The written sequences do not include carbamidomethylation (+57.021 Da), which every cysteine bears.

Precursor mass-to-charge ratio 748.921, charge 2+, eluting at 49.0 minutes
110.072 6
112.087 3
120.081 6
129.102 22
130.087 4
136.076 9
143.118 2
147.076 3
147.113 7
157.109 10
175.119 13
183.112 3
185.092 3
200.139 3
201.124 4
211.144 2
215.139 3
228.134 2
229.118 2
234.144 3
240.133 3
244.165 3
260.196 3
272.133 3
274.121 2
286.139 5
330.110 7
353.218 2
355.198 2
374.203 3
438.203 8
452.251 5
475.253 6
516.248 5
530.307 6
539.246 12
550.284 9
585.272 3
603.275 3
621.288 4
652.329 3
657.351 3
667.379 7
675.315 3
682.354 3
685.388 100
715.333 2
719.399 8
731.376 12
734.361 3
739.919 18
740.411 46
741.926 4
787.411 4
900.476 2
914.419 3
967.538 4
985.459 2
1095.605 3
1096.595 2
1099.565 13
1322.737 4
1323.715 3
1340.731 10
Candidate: RPMVILGAEQLNR [very strong, 99%]
Modifications: none; Chemical formula: C64H113N21O18S; Monoisotopic mass: 1495.8293 Da; Explained intensity: 28%; Bonds covered: 6 of 12; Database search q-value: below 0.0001; Order not shown by the fragments: P2-I5, G7-E9, L11-N12
Ions assigned:
740.411 p-NH3++
739.919 p-H2O++
175.119 y1
157.109 y1-H2O
1340.731 y12
530.307 y4
967.538 b9
1322.737 b12
787.411 y7
1095.605 b10
272.133 y2-NH3
1323.715 y12-NH3
112.087 Imm-R-NH3
900.476 y8

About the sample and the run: The sample material stems from Nasonia vitripennis. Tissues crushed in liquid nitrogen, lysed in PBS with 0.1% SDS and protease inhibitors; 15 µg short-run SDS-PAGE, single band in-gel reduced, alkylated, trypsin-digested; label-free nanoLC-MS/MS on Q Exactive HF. Protease: trypsin. These spectra were measured on Q Exactive HF.